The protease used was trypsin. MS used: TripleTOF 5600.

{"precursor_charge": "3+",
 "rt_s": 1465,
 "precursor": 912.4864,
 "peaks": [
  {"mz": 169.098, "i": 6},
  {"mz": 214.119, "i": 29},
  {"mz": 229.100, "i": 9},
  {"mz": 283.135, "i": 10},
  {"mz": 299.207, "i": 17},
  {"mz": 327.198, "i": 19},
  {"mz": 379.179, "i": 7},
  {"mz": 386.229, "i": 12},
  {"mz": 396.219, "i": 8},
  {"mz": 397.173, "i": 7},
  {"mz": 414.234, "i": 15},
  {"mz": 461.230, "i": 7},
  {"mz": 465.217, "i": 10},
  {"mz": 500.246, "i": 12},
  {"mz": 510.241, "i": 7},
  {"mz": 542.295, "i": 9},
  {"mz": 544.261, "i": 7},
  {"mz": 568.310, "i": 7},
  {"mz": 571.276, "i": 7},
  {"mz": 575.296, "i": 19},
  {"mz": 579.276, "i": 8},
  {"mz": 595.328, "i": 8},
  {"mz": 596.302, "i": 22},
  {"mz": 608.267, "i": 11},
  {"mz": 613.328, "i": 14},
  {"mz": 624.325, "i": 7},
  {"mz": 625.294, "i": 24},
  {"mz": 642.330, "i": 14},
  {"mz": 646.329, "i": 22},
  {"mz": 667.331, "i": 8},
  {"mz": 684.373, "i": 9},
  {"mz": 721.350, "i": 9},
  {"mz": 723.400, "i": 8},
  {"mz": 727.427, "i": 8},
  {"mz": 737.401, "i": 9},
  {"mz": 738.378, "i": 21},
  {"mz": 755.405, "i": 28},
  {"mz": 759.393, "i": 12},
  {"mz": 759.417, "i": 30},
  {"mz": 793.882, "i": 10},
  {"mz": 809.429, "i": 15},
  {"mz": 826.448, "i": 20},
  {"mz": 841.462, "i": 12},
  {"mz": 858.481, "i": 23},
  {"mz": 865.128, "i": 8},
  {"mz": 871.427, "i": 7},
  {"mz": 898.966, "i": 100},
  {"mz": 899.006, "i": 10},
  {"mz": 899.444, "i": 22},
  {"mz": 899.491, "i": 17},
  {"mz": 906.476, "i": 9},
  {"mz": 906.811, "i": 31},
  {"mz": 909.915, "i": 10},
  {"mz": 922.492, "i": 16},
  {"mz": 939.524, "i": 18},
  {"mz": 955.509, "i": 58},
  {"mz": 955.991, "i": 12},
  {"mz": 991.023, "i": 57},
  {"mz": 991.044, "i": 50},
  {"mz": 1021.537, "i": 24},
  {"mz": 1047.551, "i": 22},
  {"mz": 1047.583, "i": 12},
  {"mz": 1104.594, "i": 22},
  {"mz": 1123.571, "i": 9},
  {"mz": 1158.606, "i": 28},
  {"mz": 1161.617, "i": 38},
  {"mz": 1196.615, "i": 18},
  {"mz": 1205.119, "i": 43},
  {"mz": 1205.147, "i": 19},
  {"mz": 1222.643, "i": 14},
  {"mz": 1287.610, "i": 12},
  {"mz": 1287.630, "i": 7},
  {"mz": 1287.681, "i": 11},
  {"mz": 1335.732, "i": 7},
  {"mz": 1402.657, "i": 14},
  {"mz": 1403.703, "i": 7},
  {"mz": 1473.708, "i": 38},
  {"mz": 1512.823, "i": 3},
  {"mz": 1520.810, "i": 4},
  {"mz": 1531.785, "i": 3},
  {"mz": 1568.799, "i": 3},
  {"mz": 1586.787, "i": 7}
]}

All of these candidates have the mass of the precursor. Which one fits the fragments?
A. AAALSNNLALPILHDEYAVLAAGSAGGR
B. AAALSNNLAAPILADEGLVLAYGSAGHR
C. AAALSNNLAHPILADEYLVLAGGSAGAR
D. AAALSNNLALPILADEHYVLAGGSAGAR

Selected: D, AAALSNNLALPILADEHYVLAGGSAGAR. Ion types: b and y; matched: 21 for A, 12 for B, 18 for C and 25 for D.

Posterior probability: 99%
Annotated peaks: y18++ at 898.966 | y19++ at 955.509 | y20++ at 991.023 | y24++ at 1205.119 | y23++ at 1161.617 | y15 at 1473.708 | p-NH3+++ at 906.811 | y9 at 759.417 | b3 at 214.119 | y12 at 1158.606 | b8 at 755.405 | b7-NH3 at 625.294 | y11 at 1021.537 | y10 at 858.481 | y22++ at 1104.594 | y8 at 646.329 | b8-NH3 at 738.378 | b9 at 826.448 | y7 at 575.296 | b4 at 327.198 | b10 at 939.524 | y24-NH3++ at 1196.615 | a4 at 299.207 | b10-NH3 at 922.492 | b5 at 414.234 | b9-NH3 at 809.429 | y14 at 1402.657 | b7 at 642.330 | y6-H2O at 500.246 | y21++ at 1047.583 | y10-NH3 at 841.462 | y16++ at 793.882 | b8-H2O at 737.401 | p-H2O+++ at 906.476 | b5-H2O at 396.219 | y26+++ at 865.128 | y12-NH3++ at 571.276 | b7-H2O at 624.325 | y16 at 1586.787 | y13 at 1287.630 | y16-H2O at 1568.799